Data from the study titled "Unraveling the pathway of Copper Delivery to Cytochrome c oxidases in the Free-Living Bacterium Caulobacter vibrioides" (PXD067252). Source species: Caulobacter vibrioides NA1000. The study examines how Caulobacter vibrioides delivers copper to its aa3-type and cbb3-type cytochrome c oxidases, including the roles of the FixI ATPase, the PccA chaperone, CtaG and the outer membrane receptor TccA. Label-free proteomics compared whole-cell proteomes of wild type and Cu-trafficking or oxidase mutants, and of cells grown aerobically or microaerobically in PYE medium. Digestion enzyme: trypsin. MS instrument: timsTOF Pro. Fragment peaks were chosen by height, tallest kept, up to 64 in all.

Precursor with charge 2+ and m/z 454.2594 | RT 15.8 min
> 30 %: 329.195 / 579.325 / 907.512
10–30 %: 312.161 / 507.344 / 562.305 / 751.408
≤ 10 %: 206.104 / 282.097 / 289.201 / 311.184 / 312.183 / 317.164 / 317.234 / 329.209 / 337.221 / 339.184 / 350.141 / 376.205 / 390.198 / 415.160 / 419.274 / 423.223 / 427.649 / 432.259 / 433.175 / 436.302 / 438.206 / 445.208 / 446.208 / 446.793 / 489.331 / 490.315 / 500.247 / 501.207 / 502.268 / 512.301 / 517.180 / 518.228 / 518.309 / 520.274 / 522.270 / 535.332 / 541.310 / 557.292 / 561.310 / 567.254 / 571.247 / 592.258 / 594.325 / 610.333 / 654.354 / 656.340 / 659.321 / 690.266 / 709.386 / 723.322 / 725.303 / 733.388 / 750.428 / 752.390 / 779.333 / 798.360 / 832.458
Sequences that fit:
1. RPPIDPGR: 0.98
Formula: C39H66N14O11
Precursor mass error: +0.8 ppm
Intensity explained: 67%
Backbone bonds with an ion: 4 of 7
Species: Caulobacter vibrioides
Observed mass: 906.504 Da
Order taken from the database: P3-D5, P6-G7
What each peak is: y3-H2O = 311.184; y3-NH3 = 312.161; y3 = 329.195; y7++ = 376.205; internal-PPID = 423.223; internal-PPIDP = 520.274; b5-H2O = 561.310; b5-NH3 = 562.305; b5 = 579.325; y6 = 654.354; b7 = 733.388; y7 = 751.408; p = 907.512